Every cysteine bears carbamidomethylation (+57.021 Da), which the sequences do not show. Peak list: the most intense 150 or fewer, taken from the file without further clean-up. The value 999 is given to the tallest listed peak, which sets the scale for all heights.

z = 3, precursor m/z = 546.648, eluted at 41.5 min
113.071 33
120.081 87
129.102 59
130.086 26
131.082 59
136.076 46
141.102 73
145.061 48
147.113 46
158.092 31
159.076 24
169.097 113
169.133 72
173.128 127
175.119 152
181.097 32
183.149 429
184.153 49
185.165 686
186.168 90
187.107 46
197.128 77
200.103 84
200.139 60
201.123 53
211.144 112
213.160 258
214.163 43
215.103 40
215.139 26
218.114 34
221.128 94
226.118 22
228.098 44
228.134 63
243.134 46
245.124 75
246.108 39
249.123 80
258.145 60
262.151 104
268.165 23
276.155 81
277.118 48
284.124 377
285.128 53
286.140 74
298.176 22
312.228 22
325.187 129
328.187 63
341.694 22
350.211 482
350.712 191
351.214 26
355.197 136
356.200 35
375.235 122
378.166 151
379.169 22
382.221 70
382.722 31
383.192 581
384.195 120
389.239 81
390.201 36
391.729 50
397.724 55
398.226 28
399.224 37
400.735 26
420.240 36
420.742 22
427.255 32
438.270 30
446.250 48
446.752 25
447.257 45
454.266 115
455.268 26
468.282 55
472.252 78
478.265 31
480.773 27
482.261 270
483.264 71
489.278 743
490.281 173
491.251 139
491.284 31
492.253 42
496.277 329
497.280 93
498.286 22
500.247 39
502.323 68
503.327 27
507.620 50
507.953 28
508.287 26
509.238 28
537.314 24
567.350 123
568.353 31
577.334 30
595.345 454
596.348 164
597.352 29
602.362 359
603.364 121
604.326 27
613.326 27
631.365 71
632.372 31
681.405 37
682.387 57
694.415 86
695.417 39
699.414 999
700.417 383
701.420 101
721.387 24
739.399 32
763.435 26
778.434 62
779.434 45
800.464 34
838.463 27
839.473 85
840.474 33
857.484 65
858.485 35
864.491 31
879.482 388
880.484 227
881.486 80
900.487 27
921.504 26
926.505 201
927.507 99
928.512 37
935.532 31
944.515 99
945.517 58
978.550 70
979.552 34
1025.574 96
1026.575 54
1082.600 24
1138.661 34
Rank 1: VPADVIVSGTPINISR
Est. probability: 0.99
Modified residues: none; Formula: C72H124N20O23; Share of listed intensity explained: 78%; Organism: Coprothermobacter proteolyticus; Measured neutral mass: 1636.922 Da; Order taken from the database: V1-P2
Peaks accounted for: 131.082 GT-CO internal, 141.102 PA-CO internal, 145.061 SG internal, 158.092 y1-NH3, 159.076 GT internal, 169.097 PA internal, 169.133 a2, 173.128 IS-CO internal, 175.119 y1, 183.149 PI-CO internal, 184.153 PI-CO internal iso1, 185.165 VI-CO internal, 186.168 VI-CO internal iso1, 187.107 VS internal, 197.128 b2, 200.139 IN-CO internal, 201.123 IS internal, 211.144 PI internal, 213.160 VI internal, 214.163 VI internal iso1, 215.103 DV internal, 228.098 SGT-H2O internal, 228.134 IN internal, 245.124 y2-NH3, 246.108 SGT internal, 262.151 y2, 268.165 b3, 284.124 PAD internal, 285.128 PAD internal iso1, 286.140 ADV internal, 312.228 VIV internal, 325.187 PIN internal, 328.187 DVI internal, 341.694 y6-NH3^2, 350.211 y6^2, 350.712 y6^2 iso1, 351.214 y6^2 iso2, 355.197 a4, 356.200 a4 iso1, 375.235 y3, 383.192 b4, 384.195 b4 iso1, 391.729 y7-H2O^2, 399.224 ADVI internal, 400.735 y7^2, 420.240 y8-H2O^2, 420.742 y8-H2O^2 iso1, 427.255 DVIV internal, 438.270 PINI internal, 454.266 a5, 455.268 a5 iso1, 472.252 y4-NH3, 482.261 b5, 483.264 b5 iso1, 489.278 y4, 490.281 y4 iso1, 491.284 y4 iso2, 496.277 PADVI internal, 497.280 PADVI internal iso1, 498.286 PADVI internal iso2, 567.350 a6, 568.353 a6 iso1, 577.334 b6-H2O, 595.345 b6, 596.348 b6 iso1, 597.352 b6 iso2, 602.362 y5, 603.364 y5 iso1, 681.405 y6-H2O, 682.387 y6-NH3, 694.415 b7, 695.417 b7 iso1, 699.414 y6, 700.417 y6 iso1, 701.420 y6 iso2, 763.435 b8-H2O, 800.464 y7, 838.463 b9, 839.473 y8-H2O, 840.474 y8-H2O iso1, 857.484 y8, 858.485 y8 iso1, 921.504 b10-H2O, 926.505 y9-H2O, 927.507 y9-H2O iso1, 928.512 y9-H2O iso2, 944.515 y9, 945.517 y9 iso1, 1025.574 y10-H2O, 1026.575 y10-H2O iso1, 1138.661 y11-H2O

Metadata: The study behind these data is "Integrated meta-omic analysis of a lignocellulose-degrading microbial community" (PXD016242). Proteolysis: trypsin. Which instrument and fragmentation? Q Exactive and HCD.